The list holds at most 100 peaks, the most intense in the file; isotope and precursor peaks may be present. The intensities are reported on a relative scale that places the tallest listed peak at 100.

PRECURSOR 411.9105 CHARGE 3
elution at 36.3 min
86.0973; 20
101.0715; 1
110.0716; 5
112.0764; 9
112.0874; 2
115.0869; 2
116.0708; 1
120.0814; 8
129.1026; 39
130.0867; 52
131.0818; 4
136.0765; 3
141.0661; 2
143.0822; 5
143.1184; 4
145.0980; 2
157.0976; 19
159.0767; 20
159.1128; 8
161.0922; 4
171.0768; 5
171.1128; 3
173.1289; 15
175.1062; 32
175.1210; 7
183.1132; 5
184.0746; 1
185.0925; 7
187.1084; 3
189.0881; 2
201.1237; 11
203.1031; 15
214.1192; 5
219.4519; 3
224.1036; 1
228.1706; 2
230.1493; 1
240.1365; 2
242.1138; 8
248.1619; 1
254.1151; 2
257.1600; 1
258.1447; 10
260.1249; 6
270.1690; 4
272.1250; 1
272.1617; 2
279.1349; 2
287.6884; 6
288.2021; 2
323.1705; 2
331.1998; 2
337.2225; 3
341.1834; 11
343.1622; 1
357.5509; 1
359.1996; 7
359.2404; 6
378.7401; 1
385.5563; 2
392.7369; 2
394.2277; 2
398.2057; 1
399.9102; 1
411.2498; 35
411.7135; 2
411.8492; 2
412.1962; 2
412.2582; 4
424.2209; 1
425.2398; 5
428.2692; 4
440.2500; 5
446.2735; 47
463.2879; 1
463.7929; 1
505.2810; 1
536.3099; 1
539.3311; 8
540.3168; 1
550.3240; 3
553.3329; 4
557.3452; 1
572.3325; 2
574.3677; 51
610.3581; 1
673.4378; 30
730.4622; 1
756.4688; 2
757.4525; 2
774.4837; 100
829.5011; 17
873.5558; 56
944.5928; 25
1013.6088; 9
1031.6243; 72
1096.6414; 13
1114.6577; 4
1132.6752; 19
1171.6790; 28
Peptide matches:
1) TTSAVTVKSAIR: 99%
Molecular formula: C52H96N16O18
Theoretical neutral mass: 1232.7089 Da
Mass error: +0.7 ppm
Share of listed intensity explained: 64%
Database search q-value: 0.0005
Observed mass: 1232.710 Da
Ions assigned: 774.4837 -> y7+, 1031.6243 -> y10+, 873.5558 -> y8+, 574.3677 -> y5+, 446.2735 -> y4+, 175.1062 -> a2+, 673.4378 -> y6+, 944.5928 -> y9+, 159.0767 -> int. SA, 86.0973 -> imm. L/I, 1132.6752 -> y11+, 203.1031 -> b2+, 173.1289 -> int. VT-CO, 201.1237 -> int. VT, 258.1447 -> int. SAV, 1013.6088 -> y10-H2O+, 242.1138 -> int. TSA-H2O, 185.0925 -> b2-H2O+, 175.1210 -> y1+, 287.6884 -> y5++, 359.2404 -> y3+, 260.1249 -> int. TSA, 171.0768 -> int. TS-H2O, 183.1132 -> int. VT-H2O, 143.1184 -> int. AV-CO, 131.0818 -> int. SA-CO, 1114.6577 -> y11-H2O+, 161.0922 -> int. TS-CO, 337.2225 -> y6++, 171.1128 -> int. AV, 189.0881 -> int. TS, 288.2021 -> y2+, 112.0874 -> imm. R-NH3, 757.4525 -> y7-NH3+, 756.4688 -> y7-H2O+, 141.0661 -> int. SA-H2O, 272.1617 -> int. AVT, 228.1706 -> int. VK, 240.1365 -> int. SAV-H2O, 463.7929 -> y9-H2O++, 378.7401 -> y7-H2O++, 343.1622 -> b4-H2O+, 557.3452 -> y5-NH3+, 272.1250 -> b3-H2O+

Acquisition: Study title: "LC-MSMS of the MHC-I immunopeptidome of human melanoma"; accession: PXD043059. Source organism: Homo sapiens. The sample: extract: MHC class I immunoprecipitated peptides. No digest: the peptides were measured without adding a protease. MS/MS acquired on orbitrap.